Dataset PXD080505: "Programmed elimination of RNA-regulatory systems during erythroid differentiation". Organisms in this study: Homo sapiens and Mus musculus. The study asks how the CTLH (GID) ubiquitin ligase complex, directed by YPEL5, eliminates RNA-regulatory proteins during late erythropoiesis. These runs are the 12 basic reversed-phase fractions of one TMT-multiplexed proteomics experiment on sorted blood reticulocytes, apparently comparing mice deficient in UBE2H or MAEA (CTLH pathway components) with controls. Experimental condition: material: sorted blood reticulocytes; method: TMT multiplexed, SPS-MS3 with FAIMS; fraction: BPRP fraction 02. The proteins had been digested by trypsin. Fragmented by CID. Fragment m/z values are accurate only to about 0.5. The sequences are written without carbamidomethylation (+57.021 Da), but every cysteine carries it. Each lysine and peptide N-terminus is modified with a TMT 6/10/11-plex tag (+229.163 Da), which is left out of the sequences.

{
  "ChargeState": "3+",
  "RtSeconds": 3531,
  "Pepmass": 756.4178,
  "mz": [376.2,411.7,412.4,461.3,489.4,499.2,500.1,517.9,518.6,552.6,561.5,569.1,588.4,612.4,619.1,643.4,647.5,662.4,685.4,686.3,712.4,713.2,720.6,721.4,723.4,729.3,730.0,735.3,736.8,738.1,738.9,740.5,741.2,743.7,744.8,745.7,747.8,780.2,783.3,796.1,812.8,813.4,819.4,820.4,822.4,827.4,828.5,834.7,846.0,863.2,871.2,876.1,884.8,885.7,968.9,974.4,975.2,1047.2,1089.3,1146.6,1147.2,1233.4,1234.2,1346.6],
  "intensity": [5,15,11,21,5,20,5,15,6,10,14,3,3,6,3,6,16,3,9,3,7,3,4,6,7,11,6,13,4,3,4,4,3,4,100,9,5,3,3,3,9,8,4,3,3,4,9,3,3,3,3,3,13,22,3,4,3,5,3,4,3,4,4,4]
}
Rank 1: IQTLHVLSGDM[Oxidation]SQLPAGVR (99%)
PTMs: oxidation on M11
Chemical formula: C95[13C]4H168N27[15N]O30S
Error: +0.4 ppm
Bonds covered: 11 of 18
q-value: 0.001
From protein: Phosphoenolpyruvate carboxykinase [GTP], mitochondrial (Pck2, Q8BH04)
Species: Mus musculus
Measured neutral mass: 2266.232 Da
Peptide ends: one end was not made by the enzyme
Stretches of unproven order: I1-L4, G9-D10, P15-V18
Fragment ions:
* 411.7 = b5++
* 461.3 = b6++
* 499.2 = y5
* 500.1 = y5 isotope
* 517.9 = b7++
* 561.5 = b8++
* 612.4 = y6
* 647.5 = b10++
* 685.4 = b4
* 686.3 = b4 isotope
* 740.5 = y7
* 822.4 = b5
* 827.4 = y8
* 828.5 = b13++
* 884.8 = b14++
* 974.4 = y9
* 1047.2 = b18++
* 1146.6 = y11
* 1233.4 = y12
* 1346.6 = y13